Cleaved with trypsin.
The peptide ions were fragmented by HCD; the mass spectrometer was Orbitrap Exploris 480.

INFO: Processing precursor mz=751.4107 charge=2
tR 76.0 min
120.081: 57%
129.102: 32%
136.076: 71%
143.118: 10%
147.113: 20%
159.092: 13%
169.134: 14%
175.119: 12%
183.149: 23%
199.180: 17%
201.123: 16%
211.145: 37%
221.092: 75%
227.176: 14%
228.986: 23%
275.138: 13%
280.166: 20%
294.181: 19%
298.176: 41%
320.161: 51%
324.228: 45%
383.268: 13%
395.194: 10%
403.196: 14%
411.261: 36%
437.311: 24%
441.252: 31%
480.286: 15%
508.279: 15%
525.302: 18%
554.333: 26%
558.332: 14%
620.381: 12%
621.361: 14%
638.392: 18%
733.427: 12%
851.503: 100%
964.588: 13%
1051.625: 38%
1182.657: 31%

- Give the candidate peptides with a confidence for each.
  YGVMSLPTVIFFK
P(correct): 99%

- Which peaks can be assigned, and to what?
  y(1) 147.113 | y(2) 294.181 | y(3) 441.252 | y(4) 554.333 | y(7) 851.503 | y(8) 964.588 | y(9) 1051.625 | y(10) 1182.657 | b(2) 221.092 | b(3) 320.161 | y(1)-H2O 129.102 | int(LP-CO) 183.149 | int(SL) 201.123 | int(LP) 211.145 | int(SLP-H2O) 280.166 | int(SLP) 298.176 | int(LPTV) 411.261 | int(PTVIF) 558.332 | imm. F 120.081 | imm. Y 136.076

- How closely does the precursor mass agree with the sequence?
  The calculated m/z comes out at 751.4098, for an error of +1.2 ppm.

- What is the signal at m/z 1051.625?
  Peak m/z 1051.625 -> y(9): the last 9 residues (SLPTVIFFK), charge 1+.